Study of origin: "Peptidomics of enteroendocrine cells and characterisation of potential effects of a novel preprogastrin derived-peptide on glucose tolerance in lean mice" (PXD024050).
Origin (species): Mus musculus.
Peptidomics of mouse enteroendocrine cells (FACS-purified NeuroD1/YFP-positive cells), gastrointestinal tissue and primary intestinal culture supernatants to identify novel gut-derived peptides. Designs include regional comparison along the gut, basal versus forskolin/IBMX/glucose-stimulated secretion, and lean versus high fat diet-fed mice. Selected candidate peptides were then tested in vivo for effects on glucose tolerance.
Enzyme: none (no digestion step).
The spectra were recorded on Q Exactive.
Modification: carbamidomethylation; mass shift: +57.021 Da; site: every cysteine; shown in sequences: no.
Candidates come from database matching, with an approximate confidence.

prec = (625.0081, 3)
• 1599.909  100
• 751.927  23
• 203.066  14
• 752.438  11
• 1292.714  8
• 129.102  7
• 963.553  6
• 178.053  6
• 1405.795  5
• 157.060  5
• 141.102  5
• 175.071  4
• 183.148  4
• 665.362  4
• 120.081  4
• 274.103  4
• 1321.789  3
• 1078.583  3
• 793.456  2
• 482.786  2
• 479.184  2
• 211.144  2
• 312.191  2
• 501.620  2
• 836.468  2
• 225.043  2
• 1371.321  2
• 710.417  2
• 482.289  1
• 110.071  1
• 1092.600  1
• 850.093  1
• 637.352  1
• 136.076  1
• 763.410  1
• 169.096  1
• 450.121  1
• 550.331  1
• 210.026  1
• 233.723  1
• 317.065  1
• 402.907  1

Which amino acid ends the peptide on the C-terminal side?
Residue: tyrosine (Y).

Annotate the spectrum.
136.08 = imm. Y, 141.10 = int. AP-CO, 169.10 = int. AP, 175.07 = a2, 183.15 = int. PL-CO, 203.07 = b2, 211.14 = int. PL, 274.10 = b3, 312.19 = int. PLT, 482.29 = y8^2, 550.33 = y4, 637.35 = int. PPLTLD, 665.36 = y5, 751.93 = y13^2, 793.46 = y6, 963.55 = y8, 1078.58 = y9, 1292.71 = y11, 1405.80 = y12, 1599.91 = y14

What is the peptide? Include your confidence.
SDAPPLTLDGIKDRVLY (confidence 99%)

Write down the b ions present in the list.
b2 and b3.

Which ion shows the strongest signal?
The ion y14 accounts for m/z 1599.909: the last 14 residues (PPLTLDGIKDRVLY), charge 1+.

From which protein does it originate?
Acyl carrier protein, mitochondrial (Ndufab1, Q9CR21), residues 69 to 85.

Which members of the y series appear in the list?
y4, y5, y6, y8, y9, y11, y12, y13 and y14.